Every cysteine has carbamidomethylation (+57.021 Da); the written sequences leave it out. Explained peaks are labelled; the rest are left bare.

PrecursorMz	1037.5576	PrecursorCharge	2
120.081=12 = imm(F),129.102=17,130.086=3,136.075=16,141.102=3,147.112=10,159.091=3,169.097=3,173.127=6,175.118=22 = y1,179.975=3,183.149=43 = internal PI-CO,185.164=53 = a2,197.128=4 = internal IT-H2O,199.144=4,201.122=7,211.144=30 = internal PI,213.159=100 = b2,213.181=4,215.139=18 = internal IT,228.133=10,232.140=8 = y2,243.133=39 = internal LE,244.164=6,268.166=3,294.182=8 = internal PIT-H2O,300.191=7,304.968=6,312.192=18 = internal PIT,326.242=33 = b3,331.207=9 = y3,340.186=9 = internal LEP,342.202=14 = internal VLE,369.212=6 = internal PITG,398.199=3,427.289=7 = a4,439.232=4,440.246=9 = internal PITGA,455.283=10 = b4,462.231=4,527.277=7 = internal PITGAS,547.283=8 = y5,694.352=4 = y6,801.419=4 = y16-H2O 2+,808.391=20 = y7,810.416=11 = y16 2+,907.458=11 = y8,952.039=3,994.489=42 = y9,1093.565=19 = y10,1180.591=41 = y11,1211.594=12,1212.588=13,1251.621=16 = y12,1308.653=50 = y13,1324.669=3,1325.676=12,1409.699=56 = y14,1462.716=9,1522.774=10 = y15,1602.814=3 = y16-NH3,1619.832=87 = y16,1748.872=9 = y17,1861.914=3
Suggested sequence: LVLEPITGASVSVNFSEVGR, probability 99%
Modifications: none
Precursor mass error: -4.8 ppm
Matched intensity: 83%
Cleavages seen: 17 of 19
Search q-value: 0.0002
Protein match: Ras-associating and dilute domain-containing protein (Radil, Q69Z89)
Position in protein: 344-363

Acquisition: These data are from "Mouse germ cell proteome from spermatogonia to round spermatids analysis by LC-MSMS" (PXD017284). The sample was obtained from Mus musculus. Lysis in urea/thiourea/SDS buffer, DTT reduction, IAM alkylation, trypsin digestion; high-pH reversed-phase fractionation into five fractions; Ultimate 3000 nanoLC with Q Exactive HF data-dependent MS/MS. The sample: material: male germ cells; fraction: fraction 4. The peptides come from proteins digested with trypsin. Acquisition details: instrument Q Exactive HF, fragmentation HCD.